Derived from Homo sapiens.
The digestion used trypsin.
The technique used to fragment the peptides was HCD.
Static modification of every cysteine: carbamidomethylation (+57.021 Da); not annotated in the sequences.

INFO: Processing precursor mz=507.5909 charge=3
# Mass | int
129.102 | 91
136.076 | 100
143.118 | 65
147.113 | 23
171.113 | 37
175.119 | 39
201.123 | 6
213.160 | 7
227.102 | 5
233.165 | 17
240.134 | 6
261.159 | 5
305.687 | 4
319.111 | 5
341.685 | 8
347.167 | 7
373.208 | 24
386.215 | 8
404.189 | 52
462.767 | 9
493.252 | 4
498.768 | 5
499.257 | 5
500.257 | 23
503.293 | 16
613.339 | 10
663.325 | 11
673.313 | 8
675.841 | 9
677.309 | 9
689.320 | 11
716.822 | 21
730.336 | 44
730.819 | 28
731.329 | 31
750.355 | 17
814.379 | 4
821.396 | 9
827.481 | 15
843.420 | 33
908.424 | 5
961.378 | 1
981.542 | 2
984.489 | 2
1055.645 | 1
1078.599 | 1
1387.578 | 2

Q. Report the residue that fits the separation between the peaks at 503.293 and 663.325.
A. Between the peaks lies a gap of 160.032, matching cysteine (C) with carbamidomethylation, for which the residue mass is 160.031.

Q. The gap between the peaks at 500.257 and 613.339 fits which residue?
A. A gap of 113.082 fits leucine or isoleucine (L/I), residue mass 113.084.

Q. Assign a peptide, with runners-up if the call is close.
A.
* RATGNLSASCGSALR: confident, 99%

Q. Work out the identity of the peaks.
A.
m/z 175.119: y1
m/z 341.685: b7-H2O++
m/z 386.215: b4
m/z 500.257: b5
m/z 503.293: y5
m/z 613.339: b6
m/z 663.325: y6
m/z 750.355: y7
m/z 821.396: y8
m/z 908.424: y9

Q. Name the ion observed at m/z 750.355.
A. The ion at m/z 750.355 is y7, corresponding to the last 7 residues (SCGSALR), charge 1+.

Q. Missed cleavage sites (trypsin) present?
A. It contains 1, located after R1.

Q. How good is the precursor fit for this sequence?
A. Error in ppm: -1.1 (calculated m/z 507.5915).